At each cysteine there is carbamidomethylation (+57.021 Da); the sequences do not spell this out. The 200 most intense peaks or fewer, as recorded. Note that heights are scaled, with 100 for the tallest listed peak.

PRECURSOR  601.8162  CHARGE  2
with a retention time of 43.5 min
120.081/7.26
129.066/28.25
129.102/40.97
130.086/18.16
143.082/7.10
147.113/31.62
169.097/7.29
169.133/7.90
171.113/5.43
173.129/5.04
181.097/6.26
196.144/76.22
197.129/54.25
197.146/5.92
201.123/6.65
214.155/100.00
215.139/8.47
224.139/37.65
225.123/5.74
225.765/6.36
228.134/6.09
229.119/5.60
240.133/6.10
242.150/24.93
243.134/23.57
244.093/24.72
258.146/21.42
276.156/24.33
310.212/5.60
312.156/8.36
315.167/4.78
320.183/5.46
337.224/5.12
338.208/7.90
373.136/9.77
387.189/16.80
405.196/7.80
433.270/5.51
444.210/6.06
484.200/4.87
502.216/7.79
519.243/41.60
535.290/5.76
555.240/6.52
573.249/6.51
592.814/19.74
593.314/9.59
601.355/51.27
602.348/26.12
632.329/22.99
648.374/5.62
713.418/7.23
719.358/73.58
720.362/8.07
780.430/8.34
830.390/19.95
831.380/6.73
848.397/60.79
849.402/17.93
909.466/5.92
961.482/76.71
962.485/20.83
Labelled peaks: 147.113: y1, 276.156: y2, 405.196: y3, 519.243: y4, 632.329: y5, 719.358: y6, 848.397: y7, 961.482: y8, 242.150: b2, 129.102: y1-18, 130.086: y1-17, 258.146: y2-18, 387.189: y3-18, 502.216: y4-17, 830.390: y7-18, 831.380: y7-17, 224.139: b2-18, 225.123: b2-17, 337.224: b3-18, 338.208: b3-17, 780.430: b7-18, 909.466: b8-18, 214.155: a2, 592.814: prec-18^2+, 173.129: int(SI-28), 201.123: int(SI), 215.139: int(IE-28), 228.134: int(IN), 243.134: int(IE), 244.093: int(NE), 315.167: int(SIN), 373.136: int(NEE), 444.210: int(ESIN), 593.314: prec-18^2+ isotope, 720.362: y6 isotope, 849.402: y7 isotope, 962.485: y8 isotope
Sequence: QIIESINEEK
Assignment confidence: confident
Modified residues: none
Bond coverage: 8 of 9
From protein: Nascent polypeptide-associated complex subunit beta (A0A3Q7H7R1)
Protein positions: 71-80
Observed mass: 1201.618 Da
Stretches of unproven order: Q1-I2

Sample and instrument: Taxon: Solanum lycopersicum. Digestion enzyme: trypsin. MS instrument: Q Exactive.